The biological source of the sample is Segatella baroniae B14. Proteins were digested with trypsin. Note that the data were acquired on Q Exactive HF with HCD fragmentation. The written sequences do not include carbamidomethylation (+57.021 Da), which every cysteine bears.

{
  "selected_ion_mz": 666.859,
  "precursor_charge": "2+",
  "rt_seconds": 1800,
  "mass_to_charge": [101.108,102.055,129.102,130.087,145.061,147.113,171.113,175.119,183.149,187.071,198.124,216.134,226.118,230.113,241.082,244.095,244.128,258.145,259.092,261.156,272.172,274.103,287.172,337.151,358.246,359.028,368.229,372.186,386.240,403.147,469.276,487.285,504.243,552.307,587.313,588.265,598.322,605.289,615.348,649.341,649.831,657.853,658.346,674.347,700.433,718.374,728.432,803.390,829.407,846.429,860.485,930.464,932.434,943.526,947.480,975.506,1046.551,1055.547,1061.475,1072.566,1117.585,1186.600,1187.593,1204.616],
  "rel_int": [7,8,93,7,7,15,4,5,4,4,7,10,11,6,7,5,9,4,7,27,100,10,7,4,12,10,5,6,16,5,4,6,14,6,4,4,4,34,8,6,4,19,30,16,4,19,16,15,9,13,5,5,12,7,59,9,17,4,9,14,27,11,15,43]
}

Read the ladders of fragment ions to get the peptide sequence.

The precursor ion (m/z 666.859, charge 2+) has a neutral mass of 1331.703 Da.

Series: y; read from: C-terminus; start: water plus a proton (19.018):
y1 147.113: +128.095 = K
y2 261.156: +114.043 = N
y4 504.243: +243.087 = a gap that could be D + Q, or E + N, or G + W
y5 605.289: +101.046 = T
y6 718.374: +113.085 = L/I
y7 846.429: +128.055 = Q
y8 947.480: +101.051 = T
y9 1046.551: +99.071 = V
y10 1117.585: +71.034 = A
y11 1204.616: +87.031 = S
From the last y ion up to MH+: 128.09 = K

Series: b; read from: N-terminus; start: a proton (1.007):
b2 216.134: +215.127 = a gap that could be K + S
b3 287.172: +71.038 = A
b4 386.240: +99.068 = V
b5 487.285: +101.045 = T
b6 615.348: +128.063 = Q
b7 728.432: +113.084 = L/I
b9 943.526: +215.094 = a gap that could be N + T, or Q + S
b10 1072.566: +129.040 = E
b11 1186.600: +114.034 = N
(MH+ - H2O) less the final b ion: 128.10 = K

From b 943.526, y 504.243 and the neutral mass: 114.05 = N

So the match is KSAVTQITNENK, and its mass works out to 1331.704 Da. These steps cannot tell L from I.

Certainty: very strong, 99%
What each peak is: {"129.102": "y_1-H2O", "947.480": "y_8", "1204.616": "y_11", "605.289": "y_5", "658.346": "p-NH3^2+", "261.156": "y_2", "1117.585": "y_10", "657.853": "p-H2O^2+", "718.374": "y_6", "1046.551": "y_9", "386.240": "b_4", "728.432": "b_7", "1187.593": "y_11-NH3", "147.113": "y_1", "504.243": "y_4", "1072.566": "b_10", "846.429": "y_7", "358.246": "a_4", "1186.600": "b_11", "216.134": "b_2", "244.128": "y_2-NH3", "829.407": "y_7-NH3", "102.055": "Imm-E", "615.348": "b_6", "130.087": "y_1-NH3", "943.526": "b_9", "198.124": "b_2-H2O", "287.172": "b_3", "101.108": "a_1", "487.285": "b_5", "372.186": "y_3-H2O", "230.113": "int. TQ", "244.095": "int. NE", "368.229": "b_4-H2O", "700.433": "a_7", "469.276": "b_5-H2O", "598.322": "b_6-NH3", "171.113": "int. AV", "588.265": "y_5-NH3", "258.145": "int. SAV", "1055.547": "b_10-NH3"}
Probable second peptide in the scan: SGEEEESTVDPR, 2+, precursor 667.79. Ions: b_2 145.061, y_1 175.119, y_2 272.172, b_3 274.103, b_4 403.147, y_5 587.313, y_6 674.347, y_7 803.390, y_8 932.434, y_9 1061.475